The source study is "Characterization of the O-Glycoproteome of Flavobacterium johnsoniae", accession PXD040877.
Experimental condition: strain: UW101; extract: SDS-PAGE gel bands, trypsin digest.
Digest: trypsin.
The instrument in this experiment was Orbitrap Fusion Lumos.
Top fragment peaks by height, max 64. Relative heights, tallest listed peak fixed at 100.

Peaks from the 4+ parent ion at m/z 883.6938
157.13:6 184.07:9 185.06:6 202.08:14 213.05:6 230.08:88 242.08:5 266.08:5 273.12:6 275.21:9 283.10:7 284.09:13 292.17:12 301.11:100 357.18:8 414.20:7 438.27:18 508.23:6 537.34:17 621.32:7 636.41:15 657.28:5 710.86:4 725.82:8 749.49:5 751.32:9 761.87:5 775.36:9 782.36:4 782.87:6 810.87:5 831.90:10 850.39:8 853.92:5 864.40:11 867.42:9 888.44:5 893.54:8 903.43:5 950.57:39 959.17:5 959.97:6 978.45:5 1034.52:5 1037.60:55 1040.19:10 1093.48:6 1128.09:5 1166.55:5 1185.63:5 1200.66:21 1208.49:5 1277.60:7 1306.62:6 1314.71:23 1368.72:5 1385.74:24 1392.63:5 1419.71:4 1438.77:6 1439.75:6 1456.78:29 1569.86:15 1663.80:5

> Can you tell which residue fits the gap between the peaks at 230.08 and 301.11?
The step is 71.03; alanine (A) has residue mass 71.04 and matches it.

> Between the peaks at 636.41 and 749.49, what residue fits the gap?
The spacing of 113.08 matches leucine or isoleucine (L/I), whose residue mass is 113.08.

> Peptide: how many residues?
Peptide length = 33 residues.

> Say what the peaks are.
275.21: y2 +KK; 438.27: y3 +Y; 537.34: y4 +V; 636.41: y5 +V; 749.49: y6 +I; 893.54: y8 +GS; 950.57: y9 +G; 1037.60: y10 +S; 1200.66: y11 +Y; 1314.71: y12 +N; 1385.74: y13 +A; 1456.78: y14 +A; 1569.86: y15 +I; 1128.09: y21²⁺; 959.17: y26³⁺; 1040.19: y29³⁺ +GAD; 230.08: b2 +ND; 301.11: b3 +A; 414.20: b4 +L; 657.28: b7 +GAD; 1277.60: b12; 1166.55: b22²⁺; 1368.72: y13-NH3; 1438.77: y14-H2O; 1439.75: y14-NH3; 213.05: b2-NH3; 283.10: b3-H2O; 284.09: b3-NH3; 202.08: a2; 273.12: a3; 292.17: int(YK); 357.18: int(DALG); 508.23: int(PC[+57.0215]HL); 621.32: int(PC[+57.0215]HLI)

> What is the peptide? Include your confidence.
NDALGADPC[+57.0215]HLINDDKNVIAANYSGGSIVVYKK
Confidence: secure

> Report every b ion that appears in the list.
b2, b3, b4, b7, b12 and b22.

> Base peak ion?
The peak at m/z 301.11 is b3: the first 3 residues (NDA), charge 1+.

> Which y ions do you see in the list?
y2, y3, y4, y5, y6, y8, y9, y10, y11, y12, y13, y14, y15, y21, y26 and y29.

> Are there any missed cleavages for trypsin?
2 (after K16 and K32).